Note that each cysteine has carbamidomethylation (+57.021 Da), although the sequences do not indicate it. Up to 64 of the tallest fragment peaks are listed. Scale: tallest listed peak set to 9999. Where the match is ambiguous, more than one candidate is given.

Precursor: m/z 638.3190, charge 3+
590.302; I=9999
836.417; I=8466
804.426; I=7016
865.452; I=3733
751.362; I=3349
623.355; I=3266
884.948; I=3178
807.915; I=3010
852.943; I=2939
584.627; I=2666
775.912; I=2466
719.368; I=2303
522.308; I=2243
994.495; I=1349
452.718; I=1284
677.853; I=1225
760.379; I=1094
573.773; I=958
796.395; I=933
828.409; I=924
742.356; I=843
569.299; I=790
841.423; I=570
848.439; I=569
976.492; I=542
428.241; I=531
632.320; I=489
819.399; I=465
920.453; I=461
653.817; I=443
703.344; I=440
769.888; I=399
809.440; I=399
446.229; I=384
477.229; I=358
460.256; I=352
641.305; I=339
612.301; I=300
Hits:
  SGPGIM[+15.9949]RGFEGGQTALYR (confidence 0.99)
Modifications: oxidation on M6; Elemental formula: C82H129N25O26S; Calculated monoisotopic mass: 1911.9261 Da; Matched intensity: 76%; Cleavages seen: 9 of 17; From protein: Large ribosomal subunit protein uL15c (RPL15, P25873); Order not fixed by the main ion series: S1-G2, R7-F9, G11-Q13, A15-R18
Peak annotations: 590.302 (y(16)³⁺); 836.417 (y(15)²⁺); 804.426 (y(15)-CH4SO²⁺); 865.452 (y(8)); 751.362 (y(13)²⁺); 623.355 (y(5)); 884.948 (y(16)²⁺); 807.915 (y(14)²⁺); 775.912 (y(14)-CH4SO²⁺); 719.368 (y(13)-CH4SO²⁺); 522.308 (y(4)); 994.495 (y(9)); 677.853 (y(12)²⁺); 742.356 (y(13)-H2O²⁺); 848.439 (y(8)-NH3); 976.492 (y(9)-H2O); 632.320 (parent-H2O³⁺)

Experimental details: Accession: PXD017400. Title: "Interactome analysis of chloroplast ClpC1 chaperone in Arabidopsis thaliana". The sample derives from Arabidopsis thaliana. Experimental condition: material: rosette leaf, StrepTactin affinity eluate. The enzyme used for digestion was trypsin. Spectra were acquired on Q Exactive.